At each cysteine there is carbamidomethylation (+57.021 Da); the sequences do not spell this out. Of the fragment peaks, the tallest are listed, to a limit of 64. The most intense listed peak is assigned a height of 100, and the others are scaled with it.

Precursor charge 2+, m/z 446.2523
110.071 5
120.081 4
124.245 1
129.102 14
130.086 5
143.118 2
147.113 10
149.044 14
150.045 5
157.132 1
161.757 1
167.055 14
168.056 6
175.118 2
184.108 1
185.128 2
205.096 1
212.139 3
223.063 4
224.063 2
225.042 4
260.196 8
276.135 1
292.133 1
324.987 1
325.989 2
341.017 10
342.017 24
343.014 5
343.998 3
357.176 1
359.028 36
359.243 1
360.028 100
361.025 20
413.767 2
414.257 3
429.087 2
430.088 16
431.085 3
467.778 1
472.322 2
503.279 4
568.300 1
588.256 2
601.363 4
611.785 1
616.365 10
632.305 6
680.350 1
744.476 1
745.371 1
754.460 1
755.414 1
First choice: M[Oxidation]KLNEIK (prob. 90%)
PTMs: oxidation on M1 | Precursor error: +0.6 ppm | Share of listed intensity explained: 16% | Bond coverage: 4 of 6 | Order taken from the database: M1-K2, N4-E5
Peak identities: 129.102 y1-H2O, 147.113 y1, 616.365 y5, 260.196 y2, 632.305 b5, 130.086 y1-NH3, 503.279 y4, 212.139 b2-CH4SO, 276.135 b2

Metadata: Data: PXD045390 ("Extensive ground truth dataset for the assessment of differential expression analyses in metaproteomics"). Digest: trypsin. Data were collected with HCD fragmentation on Orbitrap Exploris 480.